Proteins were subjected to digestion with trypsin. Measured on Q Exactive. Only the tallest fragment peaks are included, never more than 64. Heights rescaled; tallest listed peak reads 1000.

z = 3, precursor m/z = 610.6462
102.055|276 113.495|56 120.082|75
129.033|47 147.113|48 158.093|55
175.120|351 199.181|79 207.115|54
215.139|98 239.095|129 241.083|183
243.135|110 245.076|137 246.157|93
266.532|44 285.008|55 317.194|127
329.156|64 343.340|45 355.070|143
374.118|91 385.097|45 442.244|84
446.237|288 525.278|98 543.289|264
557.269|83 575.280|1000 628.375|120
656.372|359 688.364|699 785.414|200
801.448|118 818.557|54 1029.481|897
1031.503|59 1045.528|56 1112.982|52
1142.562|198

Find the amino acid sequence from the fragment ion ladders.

Taking the precursor at m/z 610.6462 with its charge of 3+, we get a neutral mass of 1828.917 Da.

Start at 19.018 (water plus a proton) and follow the y series from the C-terminus:
y1 175.120: +156.102 = R
y2 246.157: +71.037 = A
y3 317.194: +71.037 = A
y4 446.237: +129.043 = E
y5 575.280: +129.043 = E
y6 688.364: +113.084 = L/I
y7 801.448: +113.084 = L/I
y9 1045.528: +244.080 = a mass that would fit D + E, or M(+15.99) + P
MH+ exceeds the last y ion by 784.40, corresponding to a gap that this step does not resolve

b-ion series, N-terminus onward, starting at 1.007 (a proton):
b 329.156: +328.149 = a gap that this step does not resolve
b 442.244: +113.088 = L/I
b 543.289: +101.045 = T
b 656.372: +113.083 = L/I
b 785.414: +129.042 = E
b 1029.481: +244.067 = a mass that would fit D + E
b 1142.562: +113.081 = L/I

Reading, N- to C-terminus: {328.149}LTLE{244.067}LLEEAAR (unresolved stretches are given as masses). Mass does not tell L from I, so L stands for either.

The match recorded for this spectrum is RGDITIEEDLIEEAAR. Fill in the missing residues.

328.149 = RGD (calculated 328.150)
244.067 = ED (calculated 244.070)
The peptide's calculated mass is 1828.917 Da.

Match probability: 99%
Identified fragments: 175.120 y1; 246.157 y2; 317.194 y3; 446.237 y4; 575.280 y5; 688.364 y6; 801.448 y7; 1045.528 y9; 329.156 b3; 442.244 b4; 543.289 b5; 656.372 b6; 785.414 b7; 1029.481 b9; 1142.562 b10; 158.093 y1-NH3; 557.269 y5-H2O; 525.278 b5-H2O; 628.375 a6; 215.139 int. IT; 243.135 int. IE; 245.076 int. ED; 374.118 int. EED; 102.055 Imm-E